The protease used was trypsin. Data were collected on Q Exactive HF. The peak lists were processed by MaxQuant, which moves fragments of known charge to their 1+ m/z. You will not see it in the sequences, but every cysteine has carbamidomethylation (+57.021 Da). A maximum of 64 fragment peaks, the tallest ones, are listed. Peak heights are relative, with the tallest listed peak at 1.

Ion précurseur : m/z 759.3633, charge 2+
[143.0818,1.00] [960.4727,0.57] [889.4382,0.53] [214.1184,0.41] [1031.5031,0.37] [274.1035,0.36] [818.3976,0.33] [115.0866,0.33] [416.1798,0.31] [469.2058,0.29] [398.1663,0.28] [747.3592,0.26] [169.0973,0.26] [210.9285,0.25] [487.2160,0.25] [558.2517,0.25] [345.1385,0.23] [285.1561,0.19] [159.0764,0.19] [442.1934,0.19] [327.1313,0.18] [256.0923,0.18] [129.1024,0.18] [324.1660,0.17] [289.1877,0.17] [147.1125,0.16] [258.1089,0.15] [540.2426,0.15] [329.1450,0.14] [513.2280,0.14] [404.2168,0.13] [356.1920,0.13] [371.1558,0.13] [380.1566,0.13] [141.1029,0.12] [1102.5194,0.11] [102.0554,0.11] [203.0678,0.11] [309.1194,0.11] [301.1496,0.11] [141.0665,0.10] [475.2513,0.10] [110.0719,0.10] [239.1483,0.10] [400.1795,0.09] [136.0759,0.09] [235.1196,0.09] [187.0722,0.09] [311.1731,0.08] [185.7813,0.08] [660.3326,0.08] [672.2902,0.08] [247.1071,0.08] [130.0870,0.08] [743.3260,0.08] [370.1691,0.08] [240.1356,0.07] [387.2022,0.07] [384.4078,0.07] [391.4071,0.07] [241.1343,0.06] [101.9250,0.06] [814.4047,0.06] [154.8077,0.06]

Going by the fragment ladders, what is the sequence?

For precursor m/z 759.3633 and charge 2+: neutral mass 1516.712 Da.

Starting from water plus a proton (19.018), the y series reads from the C-terminus:
y1 147.1125: +128.0947 = K
y3 289.1877: +142.0752 = a mass that would fit A + A
y4 404.2168: +115.0291 = D
y5 475.2513: +71.0345 = A
y7 660.3326: +185.0813 = perhaps A + N, or G + Q (order unknown)
y8 747.3592: +87.0266 = S
y9 818.3976: +71.0384 = A
y10 889.4382: +71.0406 = A
y11 960.4727: +71.0345 = A
y12 1031.5031: +71.0304 = A
Final y -> MH+: 486.22 = an unresolved gap

The b-ion series, read from the N-terminus, with a start of 1.007 (one proton):
b2 143.0818: +142.0745 = a mass that would fit A + A
b3 214.1184: +71.0366 = A
b4 301.1496: +87.0312 = S
b5 416.1798: +115.0302 = D
b6 487.2160: +71.0362 = A
b7 558.2517: +71.0357 = A

So far the sequence reads <gap 142.0745>ASDAAAAAS<gap 185.0813>AD<gap 142.0752>K, with masses in place of the unread parts.

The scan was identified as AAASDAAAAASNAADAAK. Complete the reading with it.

The gap of 142.0745 is AA, calculated 142.074.
The gap of 185.0813 is NA, calculated 185.080.
The gap of 142.0752 is AA, calculated 142.074.
Whole peptide: calculated 1516.712 Da, measured 1516.712.

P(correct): 99%
What each peak is:
mz,ion
115.0866,a2+
129.1024,y1-H2O+
130.0870,y1-NH3+
141.0665,internal-AS-H2O
143.0818,b2+
147.1125,y1+
159.0764,internal-AS
187.0722,internal-DA
203.0678,internal-SD
214.1184,b3+
256.0923,internal-ASD-H2O
258.1089,internal-DAA
274.1035,internal-ASD
285.1561,internal-AAAA
289.1877,y3+
301.1496,b4+
329.1450,internal-DAAA
345.1385,internal-AASD
398.1663,b5-H2O+
404.2168,y4+
416.1798,b5+
469.2058,b6-H2O+
475.2513,y5+
487.2160,b6+
540.2426,b7-H2O+
558.2517,b7+
660.3326,y7+
747.3592,y8+
818.3976,y9+
889.4382,y10+
960.4727,y11+
1031.5031,y12+